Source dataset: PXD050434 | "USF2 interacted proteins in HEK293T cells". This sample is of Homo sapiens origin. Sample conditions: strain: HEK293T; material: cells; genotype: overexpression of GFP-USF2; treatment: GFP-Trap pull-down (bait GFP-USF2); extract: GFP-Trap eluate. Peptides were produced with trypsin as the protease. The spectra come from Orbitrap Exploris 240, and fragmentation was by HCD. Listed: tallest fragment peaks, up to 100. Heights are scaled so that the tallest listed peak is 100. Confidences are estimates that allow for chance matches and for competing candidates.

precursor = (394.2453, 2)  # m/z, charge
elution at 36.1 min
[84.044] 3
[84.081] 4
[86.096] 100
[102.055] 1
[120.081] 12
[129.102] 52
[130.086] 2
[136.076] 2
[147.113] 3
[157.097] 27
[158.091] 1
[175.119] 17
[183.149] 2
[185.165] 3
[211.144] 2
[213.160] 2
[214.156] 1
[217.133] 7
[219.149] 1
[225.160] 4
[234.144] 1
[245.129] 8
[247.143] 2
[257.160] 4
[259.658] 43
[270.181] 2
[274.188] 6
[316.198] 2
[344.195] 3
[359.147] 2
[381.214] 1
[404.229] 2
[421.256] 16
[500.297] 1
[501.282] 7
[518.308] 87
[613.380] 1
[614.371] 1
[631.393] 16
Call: GVLPFVR
Probability: 98%
Modified residues: none; Chemical formula: C38H62N10O8; Explained intensity: 95%; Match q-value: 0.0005; Species: Homo sapiens; Observed mass: 786.476 Da
What each peak is: L/I immonium 86.096 | y4 518.308 | a2 129.102 | y4(2+) 259.658 | b2 157.097 | y1 175.119 | y5 631.393 | y3 421.256 | F immonium 120.081 | PF internal 245.129 | y4-NH3 501.282 | PF-CO internal 217.133 | y2 274.188 | y2-NH3 257.160 | VL-CO internal 185.165 | PFV internal 344.195 | b3 270.181 | y5(2+) 316.198 | LP-CO internal 183.149 | y3-NH3 404.229 | LP internal 211.144 | FV internal 247.143 | VL internal 213.160 | y5-NH3 614.371 | FV-CO internal 219.149 | y1-NH3 158.091 | y4-H2O 500.297